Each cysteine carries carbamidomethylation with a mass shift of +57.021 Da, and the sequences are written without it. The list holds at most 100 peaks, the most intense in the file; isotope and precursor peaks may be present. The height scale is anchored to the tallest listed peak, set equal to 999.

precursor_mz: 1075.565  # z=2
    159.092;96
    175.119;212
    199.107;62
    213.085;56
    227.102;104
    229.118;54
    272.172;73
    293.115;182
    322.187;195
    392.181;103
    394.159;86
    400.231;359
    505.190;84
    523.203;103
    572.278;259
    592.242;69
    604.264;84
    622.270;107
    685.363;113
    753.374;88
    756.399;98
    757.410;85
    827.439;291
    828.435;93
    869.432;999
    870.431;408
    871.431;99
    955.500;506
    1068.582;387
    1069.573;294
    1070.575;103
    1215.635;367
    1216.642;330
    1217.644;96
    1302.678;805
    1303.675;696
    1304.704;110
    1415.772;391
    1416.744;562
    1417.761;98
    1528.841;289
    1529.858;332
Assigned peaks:
  175.119 y1
  213.085 b2-H2O
  229.118 internal-EV
  272.172 y2
  293.115 internal-YE
  392.181 internal-YEV
  394.159 b3
  400.231 y3
  505.190 b4-H2O
  523.203 b4
  572.278 y5
  604.264 b5-H2O
  622.270 b5
  685.363 y6
  756.399 y7
  757.410 y7 13C
  827.439 y8
  828.435 y8 13C
  955.500 y9
  1068.582 y10
  1215.635 y11
  1216.642 y11 13C
  1217.644 y11 13C2
  1302.678 y12
  1303.675 y12 13C
  1415.772 y13
  1528.841 y14
Peptide: ETYEVLLSFIQAALGDQPR (confident, 99%)
Modifications: none
Calculated monoisotopic mass: 2149.1055 Da
Bond coverage: 15 of 18
Order not shown by the fragments: E1-Y3, G15-D16

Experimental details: Sample from Homo sapiens. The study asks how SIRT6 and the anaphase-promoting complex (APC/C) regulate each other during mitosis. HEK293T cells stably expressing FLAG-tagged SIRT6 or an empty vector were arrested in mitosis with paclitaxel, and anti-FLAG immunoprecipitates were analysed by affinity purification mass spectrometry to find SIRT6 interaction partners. Recorded for this sample: strain: HEK293T; material: cells; treatment: paclitaxel (mitotic arrest); time: mitosis; medium: DMEM with 10% fetal bovine serum; extract: anti-FLAG immunoprecipitation, in-gel digest. Protein cleavage by trypsin. Note that the data were acquired on Q Exactive HF with HCD fragmentation.